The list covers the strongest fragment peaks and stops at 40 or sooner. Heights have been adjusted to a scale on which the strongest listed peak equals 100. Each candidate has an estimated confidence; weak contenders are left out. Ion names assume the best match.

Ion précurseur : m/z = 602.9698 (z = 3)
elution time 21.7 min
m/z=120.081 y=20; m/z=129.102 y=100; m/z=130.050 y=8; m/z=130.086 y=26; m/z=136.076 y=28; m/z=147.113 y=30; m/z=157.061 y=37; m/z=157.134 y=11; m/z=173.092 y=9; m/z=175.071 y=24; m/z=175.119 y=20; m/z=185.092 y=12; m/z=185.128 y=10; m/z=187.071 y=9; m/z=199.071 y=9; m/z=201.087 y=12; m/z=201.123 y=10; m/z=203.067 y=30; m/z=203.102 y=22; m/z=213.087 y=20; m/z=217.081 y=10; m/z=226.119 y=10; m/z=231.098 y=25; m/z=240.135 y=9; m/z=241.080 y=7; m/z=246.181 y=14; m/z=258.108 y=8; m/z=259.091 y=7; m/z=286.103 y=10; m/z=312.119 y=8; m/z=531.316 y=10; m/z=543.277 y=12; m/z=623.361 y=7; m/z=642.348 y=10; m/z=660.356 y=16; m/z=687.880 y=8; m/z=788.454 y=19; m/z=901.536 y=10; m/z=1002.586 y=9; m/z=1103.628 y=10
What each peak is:
147.113,y1
246.181,y2
531.316,y5
660.356,y6
788.454,y7
901.536,y8
1002.586,y9
1103.628,y10
623.361,y12++
687.880,y13++
203.067,b2
129.102,y1-H2O
130.086,y1-NH3
642.348,y6-H2O
286.103,b3-H2O
175.071,a2
Ranking:
* SDTEEAATTLKEGEVVK [near certain, 99%]
Modified residues: none
Formula: C75H127N19O32
Calculated mass: 1805.8895 Da
Cleavages seen: 11 of 16
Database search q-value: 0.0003
Observed mass: 1805.888 Da

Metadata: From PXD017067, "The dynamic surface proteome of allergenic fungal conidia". The sample: organism: Alternaria alternata; material: resting conidia. enzyme=trypsin. Spectrometer: Q Exactive.